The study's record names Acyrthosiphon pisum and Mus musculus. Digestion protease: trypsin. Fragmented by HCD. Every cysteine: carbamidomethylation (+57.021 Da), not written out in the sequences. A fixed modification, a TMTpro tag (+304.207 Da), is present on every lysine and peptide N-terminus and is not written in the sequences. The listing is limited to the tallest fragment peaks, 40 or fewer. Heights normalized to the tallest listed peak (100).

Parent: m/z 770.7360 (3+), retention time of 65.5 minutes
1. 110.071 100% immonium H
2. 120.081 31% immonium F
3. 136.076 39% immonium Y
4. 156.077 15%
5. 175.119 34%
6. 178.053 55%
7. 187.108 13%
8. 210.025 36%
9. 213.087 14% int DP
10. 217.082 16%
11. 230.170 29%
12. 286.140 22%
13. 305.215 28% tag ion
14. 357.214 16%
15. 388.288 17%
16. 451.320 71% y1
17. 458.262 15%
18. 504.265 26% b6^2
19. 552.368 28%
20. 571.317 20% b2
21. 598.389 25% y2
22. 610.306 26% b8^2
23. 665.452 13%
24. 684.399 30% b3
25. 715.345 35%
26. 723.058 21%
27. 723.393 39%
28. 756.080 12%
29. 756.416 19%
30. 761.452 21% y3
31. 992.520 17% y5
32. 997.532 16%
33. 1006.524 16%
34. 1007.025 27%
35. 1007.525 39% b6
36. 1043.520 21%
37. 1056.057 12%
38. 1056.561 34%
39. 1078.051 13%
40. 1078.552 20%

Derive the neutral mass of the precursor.
2309.186 Da, calculated as (m/z − 1.00728) × 3.

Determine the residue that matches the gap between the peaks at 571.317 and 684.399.
A difference of 113.082 is observed; it matches leucine or isoleucine (L/I), residue mass 113.084.

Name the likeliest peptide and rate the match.
HELHADPDVCAYFK, 0.99

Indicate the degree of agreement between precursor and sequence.
The calculated m/z equals 770.7326; accordingly, the error equals +4.4 ppm.